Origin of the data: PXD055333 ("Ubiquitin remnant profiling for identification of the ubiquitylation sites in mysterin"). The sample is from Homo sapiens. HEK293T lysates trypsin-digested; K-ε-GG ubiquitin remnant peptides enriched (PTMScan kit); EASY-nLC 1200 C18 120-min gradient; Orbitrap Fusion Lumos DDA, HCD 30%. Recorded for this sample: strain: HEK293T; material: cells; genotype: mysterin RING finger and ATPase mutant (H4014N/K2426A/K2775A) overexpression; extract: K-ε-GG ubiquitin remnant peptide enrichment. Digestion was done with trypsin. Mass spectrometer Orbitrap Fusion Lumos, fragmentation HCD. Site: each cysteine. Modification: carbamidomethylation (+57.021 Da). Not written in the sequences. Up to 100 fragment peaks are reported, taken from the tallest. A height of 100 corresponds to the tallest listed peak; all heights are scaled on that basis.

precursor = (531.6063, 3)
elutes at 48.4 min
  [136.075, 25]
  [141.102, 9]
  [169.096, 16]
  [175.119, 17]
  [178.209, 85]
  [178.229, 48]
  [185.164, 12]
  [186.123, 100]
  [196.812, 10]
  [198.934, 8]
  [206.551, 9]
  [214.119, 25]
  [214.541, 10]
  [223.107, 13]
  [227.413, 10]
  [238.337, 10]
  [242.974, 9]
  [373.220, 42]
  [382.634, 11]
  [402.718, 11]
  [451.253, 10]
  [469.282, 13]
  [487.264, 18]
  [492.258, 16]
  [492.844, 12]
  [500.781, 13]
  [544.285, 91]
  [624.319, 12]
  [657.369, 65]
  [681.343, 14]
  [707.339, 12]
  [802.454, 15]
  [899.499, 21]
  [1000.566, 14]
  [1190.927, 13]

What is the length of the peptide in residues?
Number of residues: 13.

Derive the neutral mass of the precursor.
From (m/z − 1.00728) × 3 we get 1591.797 Da.

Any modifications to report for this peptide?
Modified: yes (a diglycine remnant of ubiquitin on K7).

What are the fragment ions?
- 175.119: y_1 +R
- 373.220: y_3 +PT
- 487.264: y_4 +N
- 544.285: y_5 +G
- 657.369: y_6 +L
- 899.499: y_7 +K[+114.0429]
- 500.781: y_8++ +T
- 214.119: b_2 +NV
- 681.343: y_11-H2O++
- 186.123: a_2
- 136.075: imm. Y

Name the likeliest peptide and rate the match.
NVESYTK[+114.0429]LGNPTR (almost certain)

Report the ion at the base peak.
For m/z 186.123, the assignment is a_2: the first 2 residues (NV), charge 1+, minus CO.

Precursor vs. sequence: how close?
The calculated m/z equals 531.6058; accordingly, the error equals +1.0 ppm.

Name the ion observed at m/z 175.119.
The ion y_1 gives the peak at m/z 175.119; it corresponds to the last residue (R), charge 1+.

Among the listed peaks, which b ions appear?
b2.